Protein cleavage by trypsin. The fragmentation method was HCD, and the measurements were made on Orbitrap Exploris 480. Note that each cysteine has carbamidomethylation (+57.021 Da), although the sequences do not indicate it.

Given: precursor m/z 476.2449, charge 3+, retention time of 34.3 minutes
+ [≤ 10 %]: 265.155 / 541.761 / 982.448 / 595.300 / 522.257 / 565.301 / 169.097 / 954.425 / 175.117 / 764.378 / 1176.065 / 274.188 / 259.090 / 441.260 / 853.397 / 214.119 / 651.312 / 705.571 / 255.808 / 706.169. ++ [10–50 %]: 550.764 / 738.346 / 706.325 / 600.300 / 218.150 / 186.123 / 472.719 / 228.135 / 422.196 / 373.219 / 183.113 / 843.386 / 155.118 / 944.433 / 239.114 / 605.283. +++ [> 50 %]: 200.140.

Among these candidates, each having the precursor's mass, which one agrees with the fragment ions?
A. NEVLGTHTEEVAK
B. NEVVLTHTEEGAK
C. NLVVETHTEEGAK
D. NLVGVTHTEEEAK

NLVGVTHTEEEAK, candidate D. The number of matched b and y ions is 2 for A, 2 for B, 5 for C and 11 for D.

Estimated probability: 0.99
Ion assignments: 200.140 (a2); 218.150 (y2); 228.135 (b2); 239.114 (internal TH); 422.196 (y7(2+)); 472.719 (y8(2+)); 522.257 (y9(2+)); 541.761 (y10-H2O(2+)); 550.764 (y10(2+)); 600.300 (y11(2+)); 605.283 (y5); 706.325 (y6); 843.386 (y7); 944.433 (y8)